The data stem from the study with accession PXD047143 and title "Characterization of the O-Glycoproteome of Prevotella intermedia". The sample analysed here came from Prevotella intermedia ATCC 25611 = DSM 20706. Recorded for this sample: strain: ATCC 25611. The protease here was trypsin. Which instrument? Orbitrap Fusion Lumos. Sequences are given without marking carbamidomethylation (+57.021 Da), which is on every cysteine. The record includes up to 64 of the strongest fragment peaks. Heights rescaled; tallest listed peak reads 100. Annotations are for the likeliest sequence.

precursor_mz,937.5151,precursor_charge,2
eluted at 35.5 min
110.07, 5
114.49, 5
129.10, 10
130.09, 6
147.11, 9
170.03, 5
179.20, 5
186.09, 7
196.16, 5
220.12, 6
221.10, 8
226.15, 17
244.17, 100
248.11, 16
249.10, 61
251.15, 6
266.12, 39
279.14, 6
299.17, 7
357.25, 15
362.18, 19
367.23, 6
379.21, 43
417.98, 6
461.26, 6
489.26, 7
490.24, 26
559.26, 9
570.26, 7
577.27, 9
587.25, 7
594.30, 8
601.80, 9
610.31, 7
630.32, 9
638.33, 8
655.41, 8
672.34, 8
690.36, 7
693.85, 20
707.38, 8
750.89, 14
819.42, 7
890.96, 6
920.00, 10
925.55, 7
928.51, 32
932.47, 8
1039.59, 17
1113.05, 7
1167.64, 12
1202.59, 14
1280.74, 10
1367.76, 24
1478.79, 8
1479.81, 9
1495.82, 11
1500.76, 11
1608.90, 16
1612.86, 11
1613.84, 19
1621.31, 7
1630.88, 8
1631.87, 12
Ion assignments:
y1 +K 147.11
y2 +P 244.17
y3 +L 357.25
y6 +GQL 655.41
y9 +GNV 925.55
y10 +N 1039.59
y11 +Q 1167.64
y12 +L 1280.74
y13 +S 1367.76
y14 +Q 1495.82
y15 +L 1608.90
b2 +QH 266.12
b3 +L 379.21
b5 +QS 594.30
b6 +L 707.38
b11^2+ 610.31
b15 1630.88
y1-H2O 129.10
y1-NH3 130.09
y2-H2O 226.15
y14-NH3 1478.79
b2-H2O 248.11
b2-NH3 249.10
b3-NH3 362.18
b4-H2O 489.26
b4-NH3 490.24
b5-NH3 577.27
b6-NH3 690.36
b11-NH3 1202.59
b11-NH3^2+ 601.80
b12-NH3^2+ 630.32
b13-H2O^2+ 693.85
b14-NH3 1500.76
b14-NH3^2+ 750.89
b15-H2O 1612.86
b15-NH3 1613.84
parent-H2O^2+ 928.51
internal GQ 186.09
internal HL 251.15
internal GQL 299.17
immonium H 110.07
Best match: QHLQSLQNGNVGQLLPK
Confidence: 99%
Other contenders: none found
Precursor mass error: -0.7 ppm
Matched intensity: 81%
Bonds covered: 11 of 16
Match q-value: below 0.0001
Observed mass: 1873.016 Da
Residues whose order the peaks leave open: Q1-H2, G9-V11, G12-L14